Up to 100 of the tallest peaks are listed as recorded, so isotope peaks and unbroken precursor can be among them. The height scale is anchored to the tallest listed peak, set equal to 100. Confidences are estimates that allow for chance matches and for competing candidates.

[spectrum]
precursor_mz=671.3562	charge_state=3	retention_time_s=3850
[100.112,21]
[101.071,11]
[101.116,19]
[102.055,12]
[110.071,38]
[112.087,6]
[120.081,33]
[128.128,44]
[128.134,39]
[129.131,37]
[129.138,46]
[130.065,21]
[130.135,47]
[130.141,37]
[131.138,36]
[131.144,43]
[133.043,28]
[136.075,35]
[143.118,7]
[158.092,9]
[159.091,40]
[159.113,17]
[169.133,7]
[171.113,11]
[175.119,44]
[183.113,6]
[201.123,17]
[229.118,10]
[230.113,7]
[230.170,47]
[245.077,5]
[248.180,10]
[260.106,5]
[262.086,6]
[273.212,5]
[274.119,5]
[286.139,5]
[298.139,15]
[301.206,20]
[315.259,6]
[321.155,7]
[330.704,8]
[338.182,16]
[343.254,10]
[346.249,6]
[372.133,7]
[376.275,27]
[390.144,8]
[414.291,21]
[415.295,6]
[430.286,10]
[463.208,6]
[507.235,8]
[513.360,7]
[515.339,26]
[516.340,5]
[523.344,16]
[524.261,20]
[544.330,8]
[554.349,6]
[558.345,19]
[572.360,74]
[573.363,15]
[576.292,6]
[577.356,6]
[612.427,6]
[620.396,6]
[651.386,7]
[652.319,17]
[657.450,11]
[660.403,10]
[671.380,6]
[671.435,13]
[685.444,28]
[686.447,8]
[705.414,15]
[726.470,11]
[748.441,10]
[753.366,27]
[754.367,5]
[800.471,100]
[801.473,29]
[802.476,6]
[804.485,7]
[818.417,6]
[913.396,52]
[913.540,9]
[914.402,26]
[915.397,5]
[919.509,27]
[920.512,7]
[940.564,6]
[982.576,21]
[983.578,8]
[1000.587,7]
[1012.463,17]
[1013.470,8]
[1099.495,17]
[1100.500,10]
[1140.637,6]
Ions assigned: 175.119 [y1], 338.182 [y2], 524.261 [y3], 652.319 [y4], 753.366 [y5], 913.396 [y6], 1012.463 [y7], 1099.495 [y8], 301.206 [b1], 414.291 [b2], 515.339 [b3], 572.360 [b4], 685.444 [b5], 800.471 [b6], 1000.587 [b8], 158.092 [y1-NH3], 321.155 [y2-NH3], 507.235 [y3-NH3], 554.349 [b4-H2O], 982.576 [b8-H2O], 273.212 [a1], 657.450 [a5], 143.118 [GI-CO internal], 171.113 [GI internal], 183.113 [LS-H2O internal], 201.123 [LS internal], 229.118 [ID internal], 230.113 [TQ internal], 260.106 [VC(cam) internal], 262.086 [C(cam)T internal], 286.139 [GID internal], 372.133 [C(cam)TQ-H2O internal], 390.144 [C(cam)TQ internal], 101.071 [imm(Q)], 112.087 [imm(R-NH3)], 133.043 [imm(C(cam))], 136.075 [imm(Y)], 159.091 [imm(W)], 230.170 [intact tag], 128.128 [reporter ion], 128.134 [reporter ion], 129.131 [reporter ion], 129.138 [reporter ion], 130.135 [reporter ion], 130.141 [reporter ion], 131.138 [reporter ion], 131.144 [reporter ion], 415.295 [b2 iso1], 516.340 [b3 iso1], 573.363 [b4 iso1], 686.447 [b5 iso1], 754.367 [y5 iso1], 801.473 [b6 iso1], 802.476 [b6 iso2], 914.402 [y6 iso1], 915.397 [y6 iso2], 983.578 [b8-H2O iso1], 1013.470 [y7 iso1], 1100.500 [y8 iso1]
Top hit: (tmt)-ALTGIDLSVC(cam)TQWYR
Match confidence: very high, 99%
Error: +3.4 ppm | Matched intensity: 72% | Backbone bonds with an ion: 14 of 14 | Neutral mass: 2011.047 Da | Order not fixed by the main ion series: none

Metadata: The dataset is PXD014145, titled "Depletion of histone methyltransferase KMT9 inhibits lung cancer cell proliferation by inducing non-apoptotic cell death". The sample was sourced from Homo sapiens. The digestion used trypsin. Instrument used: Q Exactive. Fragmentation used: HCD.